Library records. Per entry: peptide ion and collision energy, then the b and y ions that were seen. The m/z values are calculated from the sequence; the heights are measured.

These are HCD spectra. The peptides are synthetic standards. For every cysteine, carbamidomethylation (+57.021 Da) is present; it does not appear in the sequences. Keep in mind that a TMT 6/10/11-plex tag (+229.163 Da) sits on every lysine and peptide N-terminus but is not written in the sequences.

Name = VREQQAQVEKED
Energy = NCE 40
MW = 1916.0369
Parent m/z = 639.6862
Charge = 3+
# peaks
1297.7062   9 (b9)
1175.6106   3 (y8)
1168.6636   6 (b8)
1069.5952   17 (b7)
1047.5520   13 (y7)
976.5148   14 (y6)
941.5366   13 (b6)
870.4995   9 (b5)
848.4563   44 (y5)
749.3879   68 (y4)
742.4409   11 (b4)
649.3568   31 (b9^2)
620.3453   49 (y3)
614.3823   18 (b3)
584.8354   20 (b8^2)
535.3012   100 (b7^2)
485.3397   5 (b2)
471.2719   29 (b6^2)
435.7534   41 (b5^2)
371.7241   21 (b4^2)
329.2386   13 (b1)
307.6948   17 (b3^2)
243.1735   11 (b2^2)
134.0448   4 (y1)
END

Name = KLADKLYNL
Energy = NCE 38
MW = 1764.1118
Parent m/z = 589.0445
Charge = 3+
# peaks
1178.6982   6 (y8)
1065.6141   6 (y7)
994.5771   6 (y6)
886.5762   11 (b4)
879.5501   19 (y5)
817.5159   5 (b8^2)
771.5493   2 (b3)
760.4944   9 (b7^2)
700.5121   3 (b2)
678.9627   14 (b6^2)
622.4207   16 (b5^2)
587.4281   14 (b1)
443.7917   100 (b4^2)
409.2082   2 (y3)
386.2783   20 (b3^2)
350.7597   19 (b2^2)
294.2177   28 (b1^2)
246.1448   11 (y2)
132.1019   4 (y1)
END

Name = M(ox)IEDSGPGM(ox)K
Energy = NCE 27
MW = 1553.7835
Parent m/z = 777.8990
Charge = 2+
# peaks
1179.5223   4 (b9)
1065.5084   12 (y8)
936.4658   12 (y7)
878.4127   8 (b6)
821.4388   84 (y6)
734.3592   100 (b4)
677.3854   16 (y4)
619.3323   16 (b3)
490.2897   20 (b2)
377.2056   32 (b1)
376.2757   20 (y1)
END

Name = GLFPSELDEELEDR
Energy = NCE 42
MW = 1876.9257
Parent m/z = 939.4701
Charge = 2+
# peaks
1478.6646   2 (y12)
1346.6677   2 (b10)
1331.5962   10 (y11)
1234.5433   3 (y10)
1217.6251   3 (b9)
1147.5114   2 (y9)
1088.5825   8 (b8)
1018.4688   6 (y8)
973.5556   2 (b7)
905.3847   5 (y7)
860.4716   15 (b6)
790.3577   32 (y6)
731.4290   6 (b5)
661.3151   12 (y5)
644.3969   1 (b4)
547.3442   58 (b3)
532.2725   24 (y4)
419.1885   6 (y3)
400.2757   100 (b2)
290.1459   42 (y2)
287.1917   97 (b1)
175.1190   91 (y1)
END

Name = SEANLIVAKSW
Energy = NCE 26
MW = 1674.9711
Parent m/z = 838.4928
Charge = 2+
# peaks
1359.7833   14 (y10)
1230.7407   26 (y9)
1159.7036   18 (y8)
1045.6608   22 (y7)
1027.5985   25 (b8)
956.5614   49 (b7)
932.5767   35 (y6)
857.4930   78 (b6)
819.4926   62 (y5)
744.4089   47 (b5)
736.4479   98 (b10^2)
720.4242   51 (y4)
692.9318   100 (b9^2)
649.3871   29 (y3)
631.3249   30 (b4)
517.2819   14 (b3)
446.2448   21 (b2)
317.2022   9 (b1)
END

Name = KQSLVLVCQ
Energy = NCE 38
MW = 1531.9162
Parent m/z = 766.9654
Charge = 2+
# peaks
1226.8236   3 (b7)
1127.7552   12 (b6)
1014.6712   15 (b5)
915.6028   13 (b4)
802.5187   5 (b3)
715.4867   3 (b2)
693.9308   2 (b8^2)
613.9155   14 (b7^2)
587.4281   5 (b1)
564.3813   70 (b6^2)
507.8392   100 (b5^2)
458.3050   56 (b4^2)
406.1755   1 (y3)
307.1071   21 (y2)
147.0764   7 (y1)
END

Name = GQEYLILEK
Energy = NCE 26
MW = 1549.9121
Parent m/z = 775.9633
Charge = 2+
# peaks
1264.7350   10 (y8)
1175.6510   61 (b8)
1136.6764   24 (y7)
1046.6084   47 (b7)
1007.6339   50 (y6)
933.5243   86 (b6)
844.5705   43 (y5)
820.4402   84 (b5)
731.4865   61 (y4)
707.3562   55 (b4)
618.4024   89 (y3)
544.2928   71 (b3)
505.3183   63 (y2)
415.2502   27 (b2)
376.2757   100 (y1)
287.1917   22 (b1)
END

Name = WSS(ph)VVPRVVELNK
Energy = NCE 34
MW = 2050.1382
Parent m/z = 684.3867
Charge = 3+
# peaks
930.5822   2 (y6)
868.4167   12 (b5)
831.5137   3 (y5)
732.4453   4 (y4)
724.8787   1 (b10^2)
691.4401   20 (y10^2)
660.3574   2 (b9^2)
641.9059   14 (y9^2)
610.8232   1 (b8^2)
603.4027   7 (y3)
592.3716   100 (y8^2)
561.2889   2 (b7^2)
543.8453   1 (y7^2)
503.2816   3 (b2)
490.3187   4 (y2)
416.2495   6 (b1)
376.2757   7 (y1)
END

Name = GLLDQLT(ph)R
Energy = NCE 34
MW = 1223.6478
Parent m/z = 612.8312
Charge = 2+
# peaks
869.5294   10 (b6)
756.4453   17 (b5)
628.3867   100 (b4)
513.3598   10 (b3)
400.2757   13 (b2)
287.1917   6 (b1)
175.1190   28 (y1)
END

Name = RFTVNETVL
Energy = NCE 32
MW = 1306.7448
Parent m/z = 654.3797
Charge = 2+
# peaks
1176.6575   2 (b8)
1077.5890   13 (b7)
976.5413   7 (b6)
847.4988   3 (b5)
733.4558   2 (b4)
634.3874   1 (b3)
588.8323   65 (b8^2)
539.2982   100 (b7^2)
488.7743   34 (b6^2)
424.2530   6 (b5^2)
386.2713   2 (b1)
231.1703   10 (y2)
132.1019   3 (y1)
END

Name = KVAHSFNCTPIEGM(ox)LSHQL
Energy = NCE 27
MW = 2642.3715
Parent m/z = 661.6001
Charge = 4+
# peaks
1241.6195   2 (y11)
1140.5718   61 (y10)
1043.5190   11 (y9)
1024.0289   1 (b14^2)
950.5112   4 (b13^2)
930.4349   43 (y8)
922.0005   3 (b12^2)
857.4792   10 (b11^2)
801.3923   42 (y7)
752.4108   76 (b9^2)
701.8869   35 (b8^2)
683.0217   2 (b14^3)
634.0099   8 (b13^3)
621.8716   77 (b7^2)
615.0027   7 (b12^3)
597.3355   13 (y5)
587.4281   2 (b1)
571.9885   7 (b11^3)
570.7896   86 (y10^2)
564.8502   29 (b6^2)
534.2938   9 (b10^3)
501.9429   48 (b9^3)
491.3159   18 (b5^2)
484.2514   21 (y4)
468.2604   79 (b8^3)
447.7999   19 (b4^2)
414.9168   100 (b7^3)
401.1998   2 (y7^2)
397.2194   24 (y3)
379.2704   2 (b3^2)
376.9025   7 (b6^3)
372.6891   2 (y6^2)
327.8797   6 (b5^3)
298.8690   1 (b4^3)
294.2177   2 (b1^2)
260.1605   6 (y2)
132.1019   3 (y1)
END

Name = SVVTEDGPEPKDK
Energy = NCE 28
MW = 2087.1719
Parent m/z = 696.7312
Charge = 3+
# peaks
1143.5731   4 (b9)
917.4777   3 (b7)
886.4957   3 (y12^2)
860.4563   35 (b6)
856.9590   11 (b12^2)
836.9615   4 (y11^2)
799.4455   2 (b11^2)
787.4273   4 (y10^2)
745.4293   4 (b5)
736.9035   1 (y9^2)
672.3822   3 (y8^2)
616.3867   2 (b4)
614.8687   100 (y7^2)
586.3580   5 (y6^2)
515.3391   5 (b3)
473.3103   39 (y4^2)
416.2707   4 (b2)
376.2757   11 (y1)
317.2022   3 (b1)
END